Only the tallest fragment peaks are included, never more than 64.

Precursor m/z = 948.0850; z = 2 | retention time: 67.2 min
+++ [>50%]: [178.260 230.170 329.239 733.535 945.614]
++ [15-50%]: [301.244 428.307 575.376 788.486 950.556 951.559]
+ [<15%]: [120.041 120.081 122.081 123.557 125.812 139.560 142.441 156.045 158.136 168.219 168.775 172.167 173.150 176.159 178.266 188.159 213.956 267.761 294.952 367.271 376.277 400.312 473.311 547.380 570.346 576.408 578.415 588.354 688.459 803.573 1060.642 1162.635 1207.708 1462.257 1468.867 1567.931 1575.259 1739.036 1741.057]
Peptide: [+229.1629]-VVFIFDPDK[+229.1629]K[+229.1629], probability 0.99
Modified residues: a TMT 6/10/11-plex tag on the N-terminus, a TMT 6/10/11-plex tag on K9 and a TMT 6/10/11-plex tag on K10 | Precursor mass error: +0.9 ppm | Share of listed intensity explained: 62% | Bond coverage: 8 of 9
Assignments: immonium F = 120.081; whole tag = 230.170; a1 = 301.244; b1 = 329.239; y1 = 376.277; a2 = 400.312; b2 = 428.307; a3 = 547.380; int PDK[+229.1629] = 570.346; b3 = 575.376; b4 = 688.459; y2 = 733.535; y4 = 945.614; b6 = 950.556; y5 = 1060.642; b8 = 1162.635; y6 = 1207.708

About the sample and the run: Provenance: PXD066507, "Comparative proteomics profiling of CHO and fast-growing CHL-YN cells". Sample origin: Cricetulus griseus. The protease used was trypsin. Measured on Orbitrap Fusion Lumos (HCD).